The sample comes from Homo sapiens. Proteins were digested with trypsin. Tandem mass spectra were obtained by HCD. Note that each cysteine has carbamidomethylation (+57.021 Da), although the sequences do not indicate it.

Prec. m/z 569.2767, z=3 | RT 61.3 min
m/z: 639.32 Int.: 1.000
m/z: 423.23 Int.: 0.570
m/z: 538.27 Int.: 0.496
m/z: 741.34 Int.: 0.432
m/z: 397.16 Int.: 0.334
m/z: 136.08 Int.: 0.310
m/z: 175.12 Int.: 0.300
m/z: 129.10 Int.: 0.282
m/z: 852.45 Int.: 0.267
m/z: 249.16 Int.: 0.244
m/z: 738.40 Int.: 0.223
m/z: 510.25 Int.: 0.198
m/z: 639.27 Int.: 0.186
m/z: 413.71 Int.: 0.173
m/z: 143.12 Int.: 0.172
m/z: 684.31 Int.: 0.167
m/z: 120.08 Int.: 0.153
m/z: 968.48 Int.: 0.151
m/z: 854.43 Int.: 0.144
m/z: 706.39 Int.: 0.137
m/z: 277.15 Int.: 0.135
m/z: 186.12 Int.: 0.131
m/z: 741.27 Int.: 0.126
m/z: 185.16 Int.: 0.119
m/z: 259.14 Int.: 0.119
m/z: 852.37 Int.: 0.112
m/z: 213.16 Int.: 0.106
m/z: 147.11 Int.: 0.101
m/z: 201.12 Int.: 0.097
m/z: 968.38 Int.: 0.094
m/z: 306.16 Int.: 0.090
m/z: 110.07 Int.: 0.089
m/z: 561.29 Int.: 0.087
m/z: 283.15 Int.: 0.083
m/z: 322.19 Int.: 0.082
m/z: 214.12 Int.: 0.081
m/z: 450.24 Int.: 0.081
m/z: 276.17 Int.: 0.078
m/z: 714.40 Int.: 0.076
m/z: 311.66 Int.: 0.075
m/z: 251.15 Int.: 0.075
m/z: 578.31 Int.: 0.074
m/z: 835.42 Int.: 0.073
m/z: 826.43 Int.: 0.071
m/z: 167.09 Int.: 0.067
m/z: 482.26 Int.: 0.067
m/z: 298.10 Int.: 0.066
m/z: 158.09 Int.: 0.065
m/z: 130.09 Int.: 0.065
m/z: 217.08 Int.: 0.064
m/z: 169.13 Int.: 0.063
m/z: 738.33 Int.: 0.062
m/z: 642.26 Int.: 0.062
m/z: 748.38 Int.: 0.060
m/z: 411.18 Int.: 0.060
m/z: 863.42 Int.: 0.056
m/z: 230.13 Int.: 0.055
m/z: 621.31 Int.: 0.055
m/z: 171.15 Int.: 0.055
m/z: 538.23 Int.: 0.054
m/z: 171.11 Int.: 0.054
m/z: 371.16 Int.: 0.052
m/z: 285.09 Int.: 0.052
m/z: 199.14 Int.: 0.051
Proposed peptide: (+43.01)-VCHLMGINVTDFTR
Assignment confidence: fairly high
Modified residues: carbamylation on the N-terminus | Calculated mass: 1704.8076 Da | Precursor error: +0.4 ppm | Matched intensity: 15% | Protein match: Myosin-11 (MYH11, P35749) | Residues: 381-394 | Organism: Homo sapiens | Order not fixed by the main ion series: V1-G6, I7-D11
Peaks accounted for:
imm H: 110.07
imm F: 120.08
y(1)-17: 158.09
y(1): 175.12
y(2)-17: 259.14
y(2): 276.17
b(6)^2: 371.16
y(3): 423.23